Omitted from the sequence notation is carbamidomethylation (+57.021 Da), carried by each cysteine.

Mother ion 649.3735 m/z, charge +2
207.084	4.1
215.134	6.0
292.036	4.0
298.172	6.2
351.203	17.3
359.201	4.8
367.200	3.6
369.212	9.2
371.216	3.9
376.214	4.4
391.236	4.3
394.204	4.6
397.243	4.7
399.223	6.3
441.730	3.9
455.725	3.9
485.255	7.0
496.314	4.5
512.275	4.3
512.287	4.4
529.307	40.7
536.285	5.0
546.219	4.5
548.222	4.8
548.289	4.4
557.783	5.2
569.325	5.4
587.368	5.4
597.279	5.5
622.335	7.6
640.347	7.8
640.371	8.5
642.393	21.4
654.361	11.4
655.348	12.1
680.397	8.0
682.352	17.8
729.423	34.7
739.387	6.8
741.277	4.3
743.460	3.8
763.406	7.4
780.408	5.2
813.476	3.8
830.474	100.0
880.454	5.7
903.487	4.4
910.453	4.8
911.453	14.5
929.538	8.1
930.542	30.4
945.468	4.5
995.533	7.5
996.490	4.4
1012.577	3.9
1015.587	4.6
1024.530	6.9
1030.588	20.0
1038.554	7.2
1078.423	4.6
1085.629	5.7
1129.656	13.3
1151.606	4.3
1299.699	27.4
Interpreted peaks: 529.307 -> y5+, 642.393 -> y6+ +L, 729.423 -> y7+ +S, 830.474 -> y8+ +T, 929.538 -> y9+ +V, 1030.588 -> y10+ +T, 1129.656 -> y11+ +V, 369.212 -> b4+, 569.325 -> b6+ +VT, 512.287 -> y5-NH3+, 1012.577 -> y10-H2O+, 351.203 -> b4-H2O+, 640.371 -> parent-H2O++, 397.243 -> int PVTV, 399.223 -> int TSLP
Top hit: APVTVTSLPASVR (confidence 99%)
Molecular formula: C57H100N16O18; Share of listed intensity explained: 47%; Backbone bonds with an ion: 7 of 12; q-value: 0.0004; Neutral mass: 1296.732 Da; Order not fixed by the main ion series: A1-P2, P9-R13

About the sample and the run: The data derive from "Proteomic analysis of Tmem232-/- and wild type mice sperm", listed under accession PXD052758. Taxonomy: Mus musculus. Experimental condition: material: sperm from caudal epididymis; time: 8 weeks old; multiplexed genotypes: Tmem232 knockout and wild type. The sample was digested using trypsin. MS used: timsTOF Pro. Where isotope peaks gave a fragment's charge, it was converted to its singly charged m/z.